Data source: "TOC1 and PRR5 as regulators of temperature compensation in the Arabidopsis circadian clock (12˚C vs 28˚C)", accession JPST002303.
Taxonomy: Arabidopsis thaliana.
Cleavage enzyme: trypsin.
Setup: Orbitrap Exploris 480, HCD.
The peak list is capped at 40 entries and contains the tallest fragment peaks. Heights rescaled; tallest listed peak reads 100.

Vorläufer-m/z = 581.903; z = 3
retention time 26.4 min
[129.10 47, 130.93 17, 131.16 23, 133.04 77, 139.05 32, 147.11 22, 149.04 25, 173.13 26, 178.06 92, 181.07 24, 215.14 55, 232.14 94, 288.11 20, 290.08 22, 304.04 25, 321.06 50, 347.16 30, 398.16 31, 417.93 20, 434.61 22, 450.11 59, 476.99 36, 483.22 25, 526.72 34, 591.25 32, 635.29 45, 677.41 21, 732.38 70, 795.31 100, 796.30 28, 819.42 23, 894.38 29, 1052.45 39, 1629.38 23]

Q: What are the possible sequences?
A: C[Carbamidomethyl]C[Carbamidomethyl]EIESAVC[Carbamidomethyl]C[Carbamidomethyl]KDGR
Posterior probability: 99%
Alternative assignments: none close

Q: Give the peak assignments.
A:
ion	m/z
a1	133.04
y2	232.14
int ESA	288.11
int C[Carbamidomethyl]E	290.08
b2	321.06
y3	347.16
y6++	398.16
b3	450.11
y8++	483.22
y9++	526.72
y10++	591.25
y5	635.29
y6	795.31
y7	894.38
y9	1052.45

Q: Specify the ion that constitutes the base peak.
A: The m/z 795.31 peak is y6, meaning the last 6 residues (CCKDGR), charge 1+.